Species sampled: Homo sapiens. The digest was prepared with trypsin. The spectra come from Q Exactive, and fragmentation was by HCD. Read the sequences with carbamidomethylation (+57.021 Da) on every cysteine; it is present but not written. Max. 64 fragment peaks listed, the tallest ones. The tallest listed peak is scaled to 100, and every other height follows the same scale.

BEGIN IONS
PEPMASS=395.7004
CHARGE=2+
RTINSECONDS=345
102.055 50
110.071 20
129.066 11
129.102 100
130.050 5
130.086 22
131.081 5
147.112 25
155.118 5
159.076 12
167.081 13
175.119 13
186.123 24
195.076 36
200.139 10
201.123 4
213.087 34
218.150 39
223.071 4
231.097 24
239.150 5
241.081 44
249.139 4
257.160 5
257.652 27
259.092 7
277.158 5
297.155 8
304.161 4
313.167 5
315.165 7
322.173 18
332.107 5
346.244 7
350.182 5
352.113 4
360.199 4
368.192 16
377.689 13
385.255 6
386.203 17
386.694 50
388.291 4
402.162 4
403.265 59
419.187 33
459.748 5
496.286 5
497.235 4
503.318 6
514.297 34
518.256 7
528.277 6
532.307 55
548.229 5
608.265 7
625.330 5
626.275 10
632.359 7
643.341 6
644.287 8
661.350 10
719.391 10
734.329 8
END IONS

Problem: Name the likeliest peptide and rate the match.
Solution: EEEGKAK
Match confidence: 0.99
Runners-up: n/a

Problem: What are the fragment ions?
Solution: [(102.06, "a1"), (129.10, "y1-18"), (130.09, "y1-17"), (147.11, "y1"), (186.12, "internal GK"), (200.14, "y2-18"), (201.12, "y2-17"), (218.15, "y2"), (231.10, "a2"), (241.08, "b2-18"), (257.16, "internal GKA"), (257.65, "y5-18^2"), (259.09, "b2"), (297.16, "internal EGK-18"), (315.17, "internal EGK"), (322.17, "y6-18^2"), (346.24, "y3"), (385.26, "y4-18"), (386.20, "internal EGKA"), (386.69, "p-18^2"), (403.27, "y4"), (514.30, "y5-18"), (532.31, "y5"), (626.28, "b6-18"), (643.34, "y6-18"), (644.29, "b6"), (661.35, "y6")]